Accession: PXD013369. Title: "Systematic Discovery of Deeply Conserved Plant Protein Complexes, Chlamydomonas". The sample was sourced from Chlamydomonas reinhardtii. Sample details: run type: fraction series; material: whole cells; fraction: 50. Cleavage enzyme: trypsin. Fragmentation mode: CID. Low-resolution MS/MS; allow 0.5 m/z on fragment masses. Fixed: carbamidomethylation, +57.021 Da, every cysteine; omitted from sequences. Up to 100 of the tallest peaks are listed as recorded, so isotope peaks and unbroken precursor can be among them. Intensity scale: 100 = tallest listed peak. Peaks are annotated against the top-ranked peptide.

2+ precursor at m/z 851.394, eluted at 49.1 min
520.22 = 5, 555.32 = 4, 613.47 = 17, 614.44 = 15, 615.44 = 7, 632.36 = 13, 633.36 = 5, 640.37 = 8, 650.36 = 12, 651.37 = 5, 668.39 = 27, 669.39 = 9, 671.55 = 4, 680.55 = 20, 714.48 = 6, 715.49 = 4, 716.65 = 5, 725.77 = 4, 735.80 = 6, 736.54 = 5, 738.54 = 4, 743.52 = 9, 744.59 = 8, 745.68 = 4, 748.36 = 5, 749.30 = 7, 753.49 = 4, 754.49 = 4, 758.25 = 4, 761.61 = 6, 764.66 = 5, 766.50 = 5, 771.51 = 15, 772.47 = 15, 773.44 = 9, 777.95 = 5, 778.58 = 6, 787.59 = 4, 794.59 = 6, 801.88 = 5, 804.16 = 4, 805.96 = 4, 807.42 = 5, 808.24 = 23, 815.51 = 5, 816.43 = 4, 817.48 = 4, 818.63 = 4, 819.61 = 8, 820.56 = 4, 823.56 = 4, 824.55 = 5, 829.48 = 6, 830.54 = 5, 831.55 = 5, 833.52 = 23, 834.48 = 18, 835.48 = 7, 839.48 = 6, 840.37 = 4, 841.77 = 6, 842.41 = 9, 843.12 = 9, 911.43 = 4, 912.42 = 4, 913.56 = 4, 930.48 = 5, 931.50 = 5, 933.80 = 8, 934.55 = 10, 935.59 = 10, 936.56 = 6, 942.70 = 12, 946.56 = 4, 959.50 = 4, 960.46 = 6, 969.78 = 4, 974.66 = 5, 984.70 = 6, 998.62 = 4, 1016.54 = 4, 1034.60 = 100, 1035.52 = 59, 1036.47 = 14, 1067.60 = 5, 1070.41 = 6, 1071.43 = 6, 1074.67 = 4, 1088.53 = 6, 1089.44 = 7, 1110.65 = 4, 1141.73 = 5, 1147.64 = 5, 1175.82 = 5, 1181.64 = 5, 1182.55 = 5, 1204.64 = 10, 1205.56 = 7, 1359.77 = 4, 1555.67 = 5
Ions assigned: 555.32 b5, 640.37 a6, 650.36 b6-H2O, 651.37 b6-H2O+i, 668.39 b6, 669.39 b6+i, 680.55 y6, 808.24 y14^2 or y7, 842.41 precursor-H2O^2, 1016.54 y9-H2O, 1034.60 y9, 1035.52 y9+i, 1147.64 y10, 1204.64 y11 or b11-H2O, 1555.67 b14
Plausible peptides: {"SSCYGIPEQSLFDAK": "99%"}
Formula: C74H112N18O26S; Monoisotopic mass: 1700.7716 Da; Matched intensity: 35%; Bond coverage: 4 of 14; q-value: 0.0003; Protein: SUMO-activating enzyme subunit (CHLRE_06g296983v5, A0A2K3DQP2); Precursor neutral mass: 1700.773 Da; Residues the ladder does not order: S1-G5, P7-Q9, S10-A14